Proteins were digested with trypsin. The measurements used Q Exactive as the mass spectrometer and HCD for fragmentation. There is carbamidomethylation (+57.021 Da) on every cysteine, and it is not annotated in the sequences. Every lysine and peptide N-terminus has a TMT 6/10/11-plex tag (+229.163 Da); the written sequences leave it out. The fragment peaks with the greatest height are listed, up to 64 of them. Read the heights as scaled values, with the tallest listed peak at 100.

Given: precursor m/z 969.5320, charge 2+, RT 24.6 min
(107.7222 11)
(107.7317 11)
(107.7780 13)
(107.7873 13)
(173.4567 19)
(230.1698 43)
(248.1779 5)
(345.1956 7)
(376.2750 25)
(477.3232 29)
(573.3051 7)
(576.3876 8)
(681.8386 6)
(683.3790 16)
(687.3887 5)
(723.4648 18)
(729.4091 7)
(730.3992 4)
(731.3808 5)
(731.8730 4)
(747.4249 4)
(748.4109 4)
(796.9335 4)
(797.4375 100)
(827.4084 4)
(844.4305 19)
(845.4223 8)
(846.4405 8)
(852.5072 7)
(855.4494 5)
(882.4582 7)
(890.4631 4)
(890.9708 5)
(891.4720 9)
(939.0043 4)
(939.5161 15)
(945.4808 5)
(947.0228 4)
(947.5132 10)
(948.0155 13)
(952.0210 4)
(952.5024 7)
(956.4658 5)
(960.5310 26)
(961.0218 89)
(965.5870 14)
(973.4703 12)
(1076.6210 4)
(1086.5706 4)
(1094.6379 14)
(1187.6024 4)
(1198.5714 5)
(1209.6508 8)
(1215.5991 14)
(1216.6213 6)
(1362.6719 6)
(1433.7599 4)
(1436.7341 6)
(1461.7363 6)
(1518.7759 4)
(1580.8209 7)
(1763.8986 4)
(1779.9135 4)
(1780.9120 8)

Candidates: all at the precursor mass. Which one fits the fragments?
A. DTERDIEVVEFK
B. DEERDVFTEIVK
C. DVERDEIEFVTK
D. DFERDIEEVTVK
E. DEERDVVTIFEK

C = DVERDEIEFVTK.

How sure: almost certain, 99%
Ion assignments: 376.2750 is y1; 477.3232 is y2; 576.3876 is y3; 723.4648 is y4; 852.5072 is y5; 965.5870 is y6; 1094.6379 is y7; 1209.6508 is y8; 683.3790 is y9++; 797.4375 is y11++; 345.1956 is b1; 573.3051 is b3; 729.4091 is b4; 844.4305 is b5; 973.4703 is b6; 1086.5706 is b7; 1215.5991 is b8; 1362.6719 is b9; 681.8386 is b9++; 1461.7363 is b10; 731.3808 is b10++; 1076.6210 is y7-H2O; 827.4084 is b5-NH3; 956.4658 is b6-NH3; 1198.5714 is b8-NH3; 945.4808 is a6; 1187.6024 is a8; 960.5310 is precursor-H2O++; 961.0218 is precursor-NH3++; 230.1698 is intact tag